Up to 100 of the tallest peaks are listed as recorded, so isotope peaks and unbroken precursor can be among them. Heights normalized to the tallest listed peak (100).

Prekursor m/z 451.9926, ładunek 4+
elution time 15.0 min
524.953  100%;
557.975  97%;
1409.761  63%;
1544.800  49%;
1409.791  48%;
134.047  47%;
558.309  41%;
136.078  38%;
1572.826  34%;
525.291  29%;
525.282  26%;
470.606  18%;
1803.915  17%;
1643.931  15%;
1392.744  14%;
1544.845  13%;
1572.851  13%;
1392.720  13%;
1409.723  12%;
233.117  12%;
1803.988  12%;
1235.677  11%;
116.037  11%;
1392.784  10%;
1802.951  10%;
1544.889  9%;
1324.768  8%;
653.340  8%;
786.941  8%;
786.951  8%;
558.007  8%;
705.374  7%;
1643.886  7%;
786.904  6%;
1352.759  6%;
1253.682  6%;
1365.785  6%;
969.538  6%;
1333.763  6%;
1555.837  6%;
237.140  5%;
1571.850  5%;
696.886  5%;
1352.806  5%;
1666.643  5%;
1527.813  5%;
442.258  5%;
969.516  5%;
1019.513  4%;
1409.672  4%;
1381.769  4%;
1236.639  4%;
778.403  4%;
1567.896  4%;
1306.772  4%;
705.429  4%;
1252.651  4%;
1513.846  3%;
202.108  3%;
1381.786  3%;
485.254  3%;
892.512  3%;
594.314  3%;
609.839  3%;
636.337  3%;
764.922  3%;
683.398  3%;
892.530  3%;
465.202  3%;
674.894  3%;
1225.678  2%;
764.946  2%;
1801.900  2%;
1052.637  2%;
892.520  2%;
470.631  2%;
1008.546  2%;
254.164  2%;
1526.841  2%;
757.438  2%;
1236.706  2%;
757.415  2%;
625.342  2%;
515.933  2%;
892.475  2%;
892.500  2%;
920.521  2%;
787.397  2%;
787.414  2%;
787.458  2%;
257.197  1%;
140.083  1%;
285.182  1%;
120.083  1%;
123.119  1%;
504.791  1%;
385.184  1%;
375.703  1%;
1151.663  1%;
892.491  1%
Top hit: RPGRGEPRFISVGYVD, probability 99%
Mods: none
Formula: C80H125N25O23
Calculated mass: 1803.9380 Da
Precursor mass error: +1.8 ppm
Intensity explained: 55%
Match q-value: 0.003
Precursor neutral mass: 1803.941 Da
Residues whose order the peaks leave open: R1-P2, G3-E6, R8-S11
Assignments: y1-H2O (116.037), Imm-F (120.083), y1 (134.047), Imm-Y (136.078), y2 (233.117), b2-NH3 (237.140), b2 (254.164), b7++ (375.703), b13+++ (470.606), b14+++ (524.953), b14+++ iso1 (525.291), b15+++ (557.975), b15+++ iso1 (558.309), b6-NH3 (636.337), b6 (653.340), b13-NH3++ (696.886), b14-NH3++ (778.403), b14++ (786.941), b11-H2O (1235.677), b11-NH3 (1236.639), b11 (1253.682), a12 (1324.768), b12 (1352.759), a13 (1381.786), b13-NH3 (1392.744), b13 (1409.791), a14 (1544.845), b14-NH3 (1555.837), b14 (1572.851)

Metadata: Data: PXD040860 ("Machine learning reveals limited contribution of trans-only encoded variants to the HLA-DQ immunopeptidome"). Sample: Homo sapiens. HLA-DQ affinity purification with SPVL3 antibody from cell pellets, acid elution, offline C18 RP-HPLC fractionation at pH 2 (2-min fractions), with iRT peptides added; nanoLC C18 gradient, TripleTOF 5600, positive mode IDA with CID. Peptides analyzed as is, no protease digest. Instrument: TripleTOF 5600.